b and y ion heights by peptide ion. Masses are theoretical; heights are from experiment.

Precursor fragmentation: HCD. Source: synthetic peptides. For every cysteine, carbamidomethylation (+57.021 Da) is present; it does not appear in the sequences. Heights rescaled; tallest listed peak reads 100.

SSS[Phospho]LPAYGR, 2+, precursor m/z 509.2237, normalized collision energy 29
175.071 ... 8 b(2) / 175.119 ... 5 y(1) / 232.140 ... 3 y(2) / 282.150 ... 43 y(5)^2 / 342.070 ... 4 b(3) / 395.204 ... 4 y(3) /
466.241 ... 8 y(4) / 563.294 ... 100 y(5) / 676.378 ... 7 y(6) / 843.376 ... 3 y(7)

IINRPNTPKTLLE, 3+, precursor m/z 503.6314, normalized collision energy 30
148.060 ... 31 y(1) / 227.175 ... 15 b(2) / 249.163 ... 2 b(4)^2 / 261.145 ... 9 y(2) / 341.218 ... 2 b(3) / 350.716 ... 2 y(6)^2 /
354.711 ... 2 b(6)^2 / 405.235 ... 2 b(7)^2 / 475.276 ... 2 y(4) / 497.319 ... 4 b(4) / 517.809 ... 2 b(9)^2 / 568.333 ... 24 b(10)^2 /
584.838 ... 4 y(10)^2 / 624.875 ... 22 b(11)^2 / 641.859 ... 100 y(11)^2 / 681.417 ... 4 b(12)^2 / 698.401 ... 61 y(12)^2 / 700.424 ... 10 y(6) /
708.415 ... 4 b(6) / 809.463 ... 11 b(7) / 1012.567 ... 2 y(9) / 1135.658 ... 4 b(10)

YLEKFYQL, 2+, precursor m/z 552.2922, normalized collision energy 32
132.102 ... 70 y(1) / 260.160 ... 26 y(2) / 277.155 ... 81 b(2) / 406.197 ... 54 b(3) / 423.224 ... 22 y(3) / 534.292 ... 24 b(4) /
681.361 ... 93 b(5) / 698.387 ... 48 y(5) / 827.430 ... 100 y(6) / 844.424 ... 42 b(6) / 940.514 ... 29 y(7) / 972.483 ... 18 b(7)

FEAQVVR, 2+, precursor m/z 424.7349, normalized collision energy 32
274.187 ... 7 y(2) / 277.118 ... 21 b(2) / 348.155 ... 1 b(3) / 373.256 ... 11 y(3) / 501.314 ... 14 y(4) / 572.352 ... 100 y(5) /
701.394 ... 44 y(6)

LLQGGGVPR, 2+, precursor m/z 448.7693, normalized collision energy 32
175.119 ... 4 y(1) / 227.175 ... 16 b(2) / 243.145 ... 4 y(5)^2 / 271.656 ... 1 y(6)^2 / 272.172 ... 43 y(2) / 335.685 ... 3 y(7)^2 /
355.234 ... 2 b(3) / 371.240 ... 3 y(3) / 392.227 ... 1 y(8)^2 / 428.262 ... 7 y(4) / 485.283 ... 18 y(5) / 542.305 ... 100 y(6) /
670.363 ... 85 y(7) / 783.447 ... 8 y(8)

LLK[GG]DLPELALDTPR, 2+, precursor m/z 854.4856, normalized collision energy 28
227.175 ... 3 b(2) / 272.172 ... 6 y(2) / 373.219 ... 14 y(3) / 469.313 ... 27 b(3) / 488.246 ... 7 y(4) / 584.340 ... 15 b(4) /
601.330 ... 9 y(5) / 672.367 ... 12 y(6) / 697.424 ... 29 b(5) / 741.402 ... 28 y(12)^2 / 785.452 ... 6 y(7) / 794.477 ... 1 b(6) /
797.944 ... 9 y(13)^2 / 914.494 ... 4 y(8) / 923.520 ... 2 b(7) / 1011.547 ... 100 y(9) / 1036.604 ... 4 b(8) / 1107.641 ... 3 b(9) /
1124.631 ... 18 y(10) / 1220.725 ... 1 b(10) / 1239.658 ... 31 y(11) / 1335.752 ... 1 b(11) / 1481.796 ... 4 y(12)

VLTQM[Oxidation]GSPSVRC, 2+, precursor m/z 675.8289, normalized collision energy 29
179.048 ... 5 y(1) / 213.160 ... 36 b(2) / 314.207 ... 12 b(3) / 335.150 ... 17 y(2) / 442.266 ... 5 b(4) / 455.199 ... 4 y(8)^2 /
519.229 ... 16 y(9)^2 / 521.250 ... 3 y(4) / 569.753 ... 27 y(10)^2 / 589.301 ... 6 b(5) / 618.303 ... 100 y(5) / 626.295 ... 10 y(11)^2 /
705.335 ... 20 y(6) / 733.355 ... 4 b(7) / 762.356 ... 93 y(7) / 909.392 ... 81 y(8) / 1037.450 ... 20 y(9) / 1138.498 ... 31 y(10)

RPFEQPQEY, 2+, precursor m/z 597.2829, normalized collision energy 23
182.081 ... 22 y(1) / 254.161 ... 7 b(2) / 311.124 ... 12 y(2) / 329.669 ... 3 b(5)^2 / 378.195 ... 6 b(6)^2 / 401.230 ... 4 b(3) /
439.182 ... 2 y(3) / 442.225 ... 23 b(7)^2 / 506.746 ... 76 b(8)^2 / 530.272 ... 14 b(4) / 536.235 ... 37 y(4) / 658.331 ... 100 b(5) /
664.294 ... 3 y(5) / 755.383 ... 3 b(6) / 883.442 ... 46 b(7) / 1012.485 ... 24 b(8)

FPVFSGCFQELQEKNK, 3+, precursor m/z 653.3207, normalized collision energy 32
147.113 ... 11 y(1) / 245.128 ... 46 b(2) / 261.156 ... 31 y(2) / 344.197 ... 26 b(3) / 380.222 ... 7 y(6)^2 / 389.251 ... 25 y(3) /
444.743 ... 2 y(7)^2 / 491.265 ... 9 b(4) / 508.772 ... 1 y(8)^2 / 518.293 ... 26 y(4) / 578.297 ... 4 b(5) / 582.306 ... 6 y(9)^2 /
635.319 ... 6 b(6) / 646.352 ... 30 y(5) / 662.322 ... 9 y(10)^2 / 690.832 ... 25 y(11)^2 / 734.348 ... 57 y(12)^2 / 759.436 ... 35 y(6) /
795.349 ... 30 b(7) / 807.883 ... 100 y(13)^2 / 849.403 ... 6 b(14)^2 / 857.417 ... 38 y(14)^2 / 888.479 ... 40 y(7) / 905.943 ... 14 y(15)^2 /
906.425 ... 16 b(15)^2 / 942.418 ... 7 b(8) / 1016.537 ... 17 y(8) / 1070.476 ... 5 b(9) / 1163.605 ... 14 y(9) / 1199.519 ... 5 b(10) /
1323.636 ... 3 y(10) / 1380.658 ... 5 y(11) / 1467.690 ... 8 y(12) / 1614.758 ... 2 y(13)

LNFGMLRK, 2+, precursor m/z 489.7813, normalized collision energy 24
147.113 ... 6 y(1) / 228.134 ... 87 b(2) / 303.214 ... 5 y(2) / 375.203 ... 11 b(3) / 376.218 ... 44 y(6)^2 / 416.298 ... 10 y(3) /
416.729 ... 2 b(7)^2 / 432.224 ... 2 b(4) / 433.239 ... 66 y(7)^2 / 547.338 ... 9 y(4) / 563.265 ... 1 b(5) / 604.360 ... 70 y(5) /
751.428 ... 100 y(6) / 832.450 ... 6 b(7) / 865.471 ... 20 y(7)